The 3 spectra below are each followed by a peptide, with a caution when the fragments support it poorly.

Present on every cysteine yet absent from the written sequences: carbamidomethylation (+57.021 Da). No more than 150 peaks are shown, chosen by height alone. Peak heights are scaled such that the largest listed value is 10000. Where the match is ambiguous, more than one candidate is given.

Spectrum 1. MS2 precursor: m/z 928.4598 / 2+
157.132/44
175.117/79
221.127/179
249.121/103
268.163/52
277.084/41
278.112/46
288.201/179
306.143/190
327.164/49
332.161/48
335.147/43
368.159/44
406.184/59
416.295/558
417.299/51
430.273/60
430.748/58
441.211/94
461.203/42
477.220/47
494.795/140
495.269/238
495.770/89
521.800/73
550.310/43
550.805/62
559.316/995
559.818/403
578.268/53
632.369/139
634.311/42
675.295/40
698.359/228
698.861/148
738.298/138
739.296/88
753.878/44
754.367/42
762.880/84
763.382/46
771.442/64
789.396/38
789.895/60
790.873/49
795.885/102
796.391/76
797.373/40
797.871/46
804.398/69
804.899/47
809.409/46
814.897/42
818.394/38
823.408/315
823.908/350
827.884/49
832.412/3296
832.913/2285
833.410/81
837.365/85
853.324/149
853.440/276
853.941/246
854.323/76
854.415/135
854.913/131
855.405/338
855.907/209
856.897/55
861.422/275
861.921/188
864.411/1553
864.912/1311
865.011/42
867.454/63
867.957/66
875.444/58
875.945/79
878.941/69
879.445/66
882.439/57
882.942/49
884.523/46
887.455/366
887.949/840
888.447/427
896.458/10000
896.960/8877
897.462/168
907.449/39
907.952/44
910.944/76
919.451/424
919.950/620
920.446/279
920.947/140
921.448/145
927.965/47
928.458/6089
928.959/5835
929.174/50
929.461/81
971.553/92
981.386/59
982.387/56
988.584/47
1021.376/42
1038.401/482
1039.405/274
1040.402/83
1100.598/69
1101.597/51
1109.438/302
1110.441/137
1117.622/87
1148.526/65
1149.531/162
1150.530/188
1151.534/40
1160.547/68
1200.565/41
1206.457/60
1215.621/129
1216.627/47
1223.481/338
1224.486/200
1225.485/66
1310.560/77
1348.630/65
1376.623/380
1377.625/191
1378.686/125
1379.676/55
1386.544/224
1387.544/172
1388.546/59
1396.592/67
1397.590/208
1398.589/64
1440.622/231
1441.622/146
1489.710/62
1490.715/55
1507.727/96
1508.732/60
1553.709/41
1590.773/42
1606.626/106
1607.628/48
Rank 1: ALM(ox)EYDESLRSELRK
Confidence in the match: probable
Observed mass: 1854.905 Da
Interpreted peaks: 157.132 -> a2, 268.163 -> b3-CH4SO, 332.161 -> b3, 416.295 -> y3, 417.299 -> y3 iso1, 461.203 -> b4, 494.795 -> y8++, 550.310 -> y9-H2O++, 550.805 -> y9-NH3++, 559.316 -> y9++, 559.818 -> y9++ iso1, 632.369 -> y5, 675.295 -> b6-CH4SO, 698.359 -> y11++, 698.861 -> y11++ iso1, 753.878 -> y12-H2O++, 754.367 -> y12-NH3++, 762.880 -> y12++, 763.382 -> y12++ iso1, 771.442 -> y6-NH3, 827.884 -> y13-NH3++, 855.405 -> b14++, 855.907 -> b14++ iso1, 884.523 -> y7-NH3, 896.458 -> parent-CH4SO++, 896.960 -> parent-CH4SO++ iso1, 897.462 -> parent-CH4SO++ iso2, 919.451 -> parent-H2O++, 919.950 -> parent-NH3++, 920.446 -> parent-NH3++ iso1, 920.947 -> parent-NH3++ iso2, 921.448 -> parent-NH3++ iso3, 928.458 -> parent++, 928.959 -> parent++ iso1, 929.461 -> parent++ iso2, 971.553 -> y8-NH3, 988.584 -> y8, 1100.598 -> y9-NH3, 1101.597 -> y9-NH3 iso1, 1117.622 -> y9, 1160.547 -> b10-CH4SO, 1215.621 -> y10-NH3, 1216.627 -> y10-NH3 iso1, 1376.623 -> b12-CH4SO, 1377.625 -> b12-CH4SO iso1, 1378.686 -> y11-NH3, 1440.622 -> b12, 1441.622 -> b12 iso1, 1489.710 -> b13-CH4SO, 1490.715 -> b13-CH4SO iso1, 1507.727 -> y12-NH3, 1508.732 -> y12-NH3 iso1, 1553.709 -> b13

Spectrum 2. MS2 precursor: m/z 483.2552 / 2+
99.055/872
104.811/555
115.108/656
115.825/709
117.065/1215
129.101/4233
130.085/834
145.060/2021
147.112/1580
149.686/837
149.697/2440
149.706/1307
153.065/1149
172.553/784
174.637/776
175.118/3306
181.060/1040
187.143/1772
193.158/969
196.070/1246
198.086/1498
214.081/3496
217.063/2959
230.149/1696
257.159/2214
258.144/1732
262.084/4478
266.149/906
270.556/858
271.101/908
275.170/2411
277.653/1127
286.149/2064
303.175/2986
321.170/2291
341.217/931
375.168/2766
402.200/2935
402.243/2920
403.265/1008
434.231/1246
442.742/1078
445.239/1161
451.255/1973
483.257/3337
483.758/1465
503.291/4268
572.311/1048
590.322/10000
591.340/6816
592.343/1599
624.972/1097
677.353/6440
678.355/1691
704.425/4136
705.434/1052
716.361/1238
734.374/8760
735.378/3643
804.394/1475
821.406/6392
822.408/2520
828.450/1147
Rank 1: M(ox)NLSTKQK
Confidence in the match: likely
Observed mass: 964.496 Da
Interpreted peaks: 129.101 -> y1-H2O, 130.085 -> y1-NH3, 147.112 -> y1, 198.086 -> b2-CH4SO, 257.159 -> y2-H2O, 258.144 -> y2-NH3, 262.084 -> b2, 275.170 -> y2, 375.168 -> b3, 403.265 -> y3, 445.239 -> int(STKQ), 451.255 -> parent-CH4SO++, 483.257 -> parent++, 483.758 -> parent++ iso1, 591.340 -> y5, 592.343 -> y5 iso1, 704.425 -> y6, 705.434 -> y6 iso1

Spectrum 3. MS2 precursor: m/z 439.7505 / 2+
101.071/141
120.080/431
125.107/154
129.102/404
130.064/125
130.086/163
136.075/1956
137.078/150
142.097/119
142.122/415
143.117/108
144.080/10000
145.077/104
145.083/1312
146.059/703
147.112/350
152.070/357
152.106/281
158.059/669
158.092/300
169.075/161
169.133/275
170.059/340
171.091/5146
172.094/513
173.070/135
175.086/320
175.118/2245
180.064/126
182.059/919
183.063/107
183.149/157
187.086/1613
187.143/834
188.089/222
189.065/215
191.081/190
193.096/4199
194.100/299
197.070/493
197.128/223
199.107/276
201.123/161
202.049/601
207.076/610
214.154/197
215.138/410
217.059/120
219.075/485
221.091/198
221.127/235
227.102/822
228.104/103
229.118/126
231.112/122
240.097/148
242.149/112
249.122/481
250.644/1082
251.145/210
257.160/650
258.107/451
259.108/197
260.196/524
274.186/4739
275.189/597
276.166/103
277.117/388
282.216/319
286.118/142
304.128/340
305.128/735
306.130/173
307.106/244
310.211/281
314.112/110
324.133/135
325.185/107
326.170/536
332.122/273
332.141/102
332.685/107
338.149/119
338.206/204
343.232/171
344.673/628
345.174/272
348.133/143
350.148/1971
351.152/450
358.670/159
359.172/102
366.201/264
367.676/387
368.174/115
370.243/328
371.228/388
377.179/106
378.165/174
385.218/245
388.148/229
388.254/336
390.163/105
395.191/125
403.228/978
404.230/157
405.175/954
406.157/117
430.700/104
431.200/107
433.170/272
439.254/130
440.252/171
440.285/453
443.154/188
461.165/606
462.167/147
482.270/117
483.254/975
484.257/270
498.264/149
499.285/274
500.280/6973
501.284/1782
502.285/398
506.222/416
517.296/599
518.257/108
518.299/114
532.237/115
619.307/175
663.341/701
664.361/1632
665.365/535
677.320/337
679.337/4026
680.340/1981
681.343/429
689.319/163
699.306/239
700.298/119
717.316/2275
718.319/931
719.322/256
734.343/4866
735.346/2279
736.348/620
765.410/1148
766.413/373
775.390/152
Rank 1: LTFEQIK
Confidence in the match: probable
Observed mass: 877.486 Da
Interpreted peaks: 101.071 -> immonium Q, 120.080 -> immonium F, 129.102 -> y1-H2O, 130.086 -> y1-NH3, 147.112 -> y1, 187.143 -> a2, 197.128 -> b2-H2O, 215.138 -> b2, 260.196 -> y2, 332.685 -> y5++, 370.243 -> y3-H2O, 371.228 -> y3-NH3, 388.254 -> y3, 499.285 -> y4-H2O, 517.296 -> y4, 518.299 -> y4 iso1, 619.307 -> b5, 664.361 -> y5, 665.365 -> y5 iso1, 765.410 -> y6, 766.413 -> y6 iso1

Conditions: Digestion protease: trypsin. The instrument was Orbitrap Fusion Lumos, and the fragmentation method was HCD.